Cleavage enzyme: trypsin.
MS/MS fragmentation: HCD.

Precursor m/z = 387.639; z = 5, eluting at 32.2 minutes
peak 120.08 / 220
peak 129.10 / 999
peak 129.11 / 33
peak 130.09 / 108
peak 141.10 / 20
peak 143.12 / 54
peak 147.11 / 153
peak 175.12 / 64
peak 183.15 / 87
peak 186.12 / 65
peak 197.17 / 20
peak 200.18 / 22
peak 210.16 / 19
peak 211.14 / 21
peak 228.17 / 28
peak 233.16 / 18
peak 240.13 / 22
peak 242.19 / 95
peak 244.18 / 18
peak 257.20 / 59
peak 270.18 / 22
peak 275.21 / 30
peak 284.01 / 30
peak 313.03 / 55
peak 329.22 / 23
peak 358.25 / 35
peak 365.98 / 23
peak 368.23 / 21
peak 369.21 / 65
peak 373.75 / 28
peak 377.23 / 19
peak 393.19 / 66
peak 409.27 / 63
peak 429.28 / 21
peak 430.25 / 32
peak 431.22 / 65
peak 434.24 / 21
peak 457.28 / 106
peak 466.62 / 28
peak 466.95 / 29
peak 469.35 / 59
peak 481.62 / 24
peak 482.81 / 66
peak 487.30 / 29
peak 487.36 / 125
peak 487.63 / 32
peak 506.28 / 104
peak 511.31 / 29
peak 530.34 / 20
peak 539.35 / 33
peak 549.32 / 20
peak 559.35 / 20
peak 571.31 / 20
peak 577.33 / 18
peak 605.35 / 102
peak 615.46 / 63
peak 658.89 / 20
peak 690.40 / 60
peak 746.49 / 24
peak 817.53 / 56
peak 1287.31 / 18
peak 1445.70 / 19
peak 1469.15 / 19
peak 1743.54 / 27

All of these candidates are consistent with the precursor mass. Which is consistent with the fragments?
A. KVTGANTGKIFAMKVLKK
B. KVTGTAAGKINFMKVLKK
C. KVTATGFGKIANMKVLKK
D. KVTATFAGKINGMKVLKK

It is A, KVTGANTGKIFAMKVLKK.

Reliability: firm, 99%
Fragment assignments: 147.11: y1 +K, 275.21: y2 +K, 487.36: y4 +VL, 244.18: y4++, 615.46: y5 +K, 746.49: y6 +M, 373.75: y6++, 817.53: y7 +A, 409.27: y7++, 482.81: y8++ +F, 539.35: y9++ +I, 228.17: b2 +KV, 329.22: b3 +T, 457.28: b5 +GA, 571.31: b6 +N, 129.10: y1-H2O, 130.09: y1-NH3, 257.20: y2-H2O, 469.35: y4-H2O, 210.16: b2-H2O, 211.14: b2-NH3, 368.23: b4-H2O, 369.21: b4-NH3, 200.18: a2, 429.28: a5, 120.08: F immonium